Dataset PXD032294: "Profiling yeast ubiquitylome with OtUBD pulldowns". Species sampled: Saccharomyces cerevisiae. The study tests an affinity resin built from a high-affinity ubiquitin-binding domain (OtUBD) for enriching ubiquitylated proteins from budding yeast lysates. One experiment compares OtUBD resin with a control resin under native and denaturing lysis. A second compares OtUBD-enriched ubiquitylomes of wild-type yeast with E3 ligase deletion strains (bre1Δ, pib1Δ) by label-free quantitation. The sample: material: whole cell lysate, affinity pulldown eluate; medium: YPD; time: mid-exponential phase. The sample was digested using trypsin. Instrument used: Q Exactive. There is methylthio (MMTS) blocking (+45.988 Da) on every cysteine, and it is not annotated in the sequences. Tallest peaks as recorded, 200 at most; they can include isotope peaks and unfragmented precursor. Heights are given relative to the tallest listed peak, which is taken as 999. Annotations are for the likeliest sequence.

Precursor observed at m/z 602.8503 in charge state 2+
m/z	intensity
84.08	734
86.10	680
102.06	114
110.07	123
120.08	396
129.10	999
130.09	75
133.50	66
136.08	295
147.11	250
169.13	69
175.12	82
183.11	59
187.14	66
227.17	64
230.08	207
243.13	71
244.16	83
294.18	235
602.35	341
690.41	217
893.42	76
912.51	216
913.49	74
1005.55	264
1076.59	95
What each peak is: 129.10 = y1-H2O, 84.08 = K-NH3 immonium, 86.10 = L/I immonium, 120.08 = F immonium, 1005.55 = y9, 147.11 = y1, 294.18 = y2, 690.41 = y6, 1076.59 = y10, 130.09 = y1-NH3, 183.11 = b2-NH3
Peptide: KADSLPVTVFK - 0.99
Molecular formula: C56H93N13O16 | Precursor error: -0.2 ppm | Bonds covered: 5 of 10 | Organism: Saccharomyces cerevisiae | Order not fixed by the main ion series: D3-L5, P6-V9